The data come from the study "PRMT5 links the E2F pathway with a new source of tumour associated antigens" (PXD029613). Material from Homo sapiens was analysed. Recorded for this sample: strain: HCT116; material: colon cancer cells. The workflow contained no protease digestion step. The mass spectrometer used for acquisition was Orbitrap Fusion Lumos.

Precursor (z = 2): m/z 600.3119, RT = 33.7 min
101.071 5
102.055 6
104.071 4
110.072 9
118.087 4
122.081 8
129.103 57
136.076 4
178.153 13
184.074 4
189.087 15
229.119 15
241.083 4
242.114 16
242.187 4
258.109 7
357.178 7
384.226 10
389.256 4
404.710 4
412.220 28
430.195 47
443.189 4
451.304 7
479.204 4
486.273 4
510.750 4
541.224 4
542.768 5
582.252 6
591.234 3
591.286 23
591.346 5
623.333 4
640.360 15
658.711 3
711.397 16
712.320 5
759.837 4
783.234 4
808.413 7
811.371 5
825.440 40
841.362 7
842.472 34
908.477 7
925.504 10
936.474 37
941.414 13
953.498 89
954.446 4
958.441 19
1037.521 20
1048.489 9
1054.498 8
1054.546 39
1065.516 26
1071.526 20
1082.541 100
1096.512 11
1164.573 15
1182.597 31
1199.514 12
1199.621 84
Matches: {"KLFNHANQEV": "99%"}
PTMs: none; Formula: C53H82N16O16; Calculated monoisotopic mass: 1198.6095 Da; Error: -0.2 ppm; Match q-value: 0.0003; From protein: Plakophilin-3 (PKP3, Q9Y446); Position in protein: 368-377; Neutral mass: 1198.609 Da
Ions assigned: 101.071 = immonium Q, 102.055 = immonium E, 110.072 = immonium H, 118.087 = y1+, 229.119 = y2-H2O+, 242.187 = b2+, 258.109 = internal QE, 357.178 = y3-H2O+, 389.256 = b3+, 404.710 = b7-NH3++, 443.189 = internal ANQE, 486.273 = b4-NH3+, 623.333 = b5-NH3+, 640.360 = b5+, 711.397 = b6+, 808.413 = b7-NH3+, 811.371 = y7+, 825.440 = b7+, 925.504 = a8+, 936.474 = b8-NH3+, 941.414 = y8-NH3+, 953.498 = b8+, 958.441 = y8+, 1054.498 = y9-NH3+, 1054.546 = a9+, 1065.516 = b9-NH3+, 1071.526 = y9+, 1082.541 = b9+, 1199.621 = precursor+